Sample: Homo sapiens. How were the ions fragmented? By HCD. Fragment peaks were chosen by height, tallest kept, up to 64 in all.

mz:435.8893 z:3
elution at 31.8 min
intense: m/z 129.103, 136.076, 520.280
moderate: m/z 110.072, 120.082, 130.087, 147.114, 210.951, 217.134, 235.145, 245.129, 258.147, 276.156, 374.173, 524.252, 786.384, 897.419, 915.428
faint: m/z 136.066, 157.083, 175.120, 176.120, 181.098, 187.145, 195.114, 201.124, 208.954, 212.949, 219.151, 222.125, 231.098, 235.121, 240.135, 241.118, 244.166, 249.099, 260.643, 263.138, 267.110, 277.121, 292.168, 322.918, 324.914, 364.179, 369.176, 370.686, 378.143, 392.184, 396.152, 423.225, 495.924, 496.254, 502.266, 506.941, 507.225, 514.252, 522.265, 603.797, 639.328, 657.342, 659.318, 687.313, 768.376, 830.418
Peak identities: 147.114 y1 | 276.156 y2 | 423.225 y3 | 657.342 y5 | 915.428 y7 | 522.265 y8++ | 603.797 y9++ | 263.138 b2 | 520.280 b4 | 260.643 b4++ | 786.384 b6 | 129.103 y1-H2O | 130.087 y1-NH3 | 258.147 y2-H2O | 639.328 y5-H2O | 897.419 y7-H2O | 245.129 b2-H2O | 502.266 b4-H2O | 768.376 b6-H2O | 235.145 a2 | 235.121 int(HP) | 249.099 int(EH-H2O) | 267.110 int(EH) | 277.121 int(FE) | 292.168 int(YK) | 374.173 int(PFE) | 378.143 int(EEH-H2O) | 396.152 int(EEH) | 524.252 int(KEEH) | 110.072 H immonium | 120.082 F immonium | 136.076 Y immonium
Call: VYKEEHPFEK (prob. 0.99)
Mods: none
Molecular formula: C61H88N14O18
Precursor mass error: +4.6 ppm
Explained intensity: 78%
Protein match: Gamma-aminobutyric acid receptor-associated protein (GABARAP, O95166)
Location: 4-13
Order not fixed by the main ion series: none